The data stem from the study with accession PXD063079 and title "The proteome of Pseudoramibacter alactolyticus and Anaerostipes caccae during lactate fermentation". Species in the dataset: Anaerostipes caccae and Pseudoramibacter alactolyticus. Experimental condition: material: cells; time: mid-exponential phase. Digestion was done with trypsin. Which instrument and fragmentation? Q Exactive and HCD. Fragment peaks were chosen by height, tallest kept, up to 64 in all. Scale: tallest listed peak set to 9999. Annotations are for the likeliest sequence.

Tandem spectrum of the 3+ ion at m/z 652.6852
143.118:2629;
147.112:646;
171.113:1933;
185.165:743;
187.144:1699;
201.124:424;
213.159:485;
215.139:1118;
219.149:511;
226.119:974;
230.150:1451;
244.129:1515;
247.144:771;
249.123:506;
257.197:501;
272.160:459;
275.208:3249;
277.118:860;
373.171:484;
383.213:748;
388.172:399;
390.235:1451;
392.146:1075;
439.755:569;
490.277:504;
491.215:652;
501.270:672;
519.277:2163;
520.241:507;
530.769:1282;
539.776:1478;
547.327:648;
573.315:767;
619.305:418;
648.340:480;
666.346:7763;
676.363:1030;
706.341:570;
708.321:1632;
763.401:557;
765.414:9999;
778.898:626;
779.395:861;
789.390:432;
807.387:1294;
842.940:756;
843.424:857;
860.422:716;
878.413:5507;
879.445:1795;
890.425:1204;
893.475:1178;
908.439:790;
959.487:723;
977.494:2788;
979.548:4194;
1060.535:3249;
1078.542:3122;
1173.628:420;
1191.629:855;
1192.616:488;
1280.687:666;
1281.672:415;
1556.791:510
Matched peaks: a2 = 143.118 | y1 = 147.112 | b2 = 171.113 | int. IV-CO = 185.165 | int. TI-CO = 187.144 | int. VT = 201.124 | int. IV = 213.159 | int. TI = 215.139 | int. VF-CO = 219.149 | int. TK = 230.150 | int. DK = 244.129 | int. VF = 247.144 | int. FE-CO = 249.123 | y2-H2O = 257.197 | b3 = 272.160 | y2 = 275.208 | int. FE = 277.118 | int. EDK = 373.171 | y6++ = 383.213 | y3 = 390.235 | int. FED = 392.146 | y7++ = 439.755 | y8++ = 490.277 | int. VFED = 491.215 | y4-H2O = 501.270 | y4 = 519.277 | int. FEDK = 520.241 | b10-H2O++ = 530.769 | b10++ = 539.776 | b5 = 547.327 | y5-H2O = 648.340 | y5 = 666.346 | b6 = 676.363 | b7 = 763.401 | y6 = 765.414 | y13++ = 778.898 | y13++ isotope = 779.395 | y14++ = 842.940 | b8-H2O = 860.422 | y15++ = 893.475 | b9-H2O = 959.487 | b9 = 977.494 | y8 = 979.548 | b10-H2O = 1060.535 | b10 = 1078.542 | b11-H2O = 1173.628 | b11 = 1191.629 | y11 = 1280.687 | y13 = 1556.791
Best match: AVTKFESDVTIVFEDKK (confident)
Modified residues: none
Calculated monoisotopic mass: 1955.0252 Da
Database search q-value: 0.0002
Protein match: Phosphocarrier, HPr family (ANACAC_03720, B0MJA8)
Position in protein: 25-41
Taxon: Anaerostipes caccae
Stretches of unproven order: A1-V2, D8-V9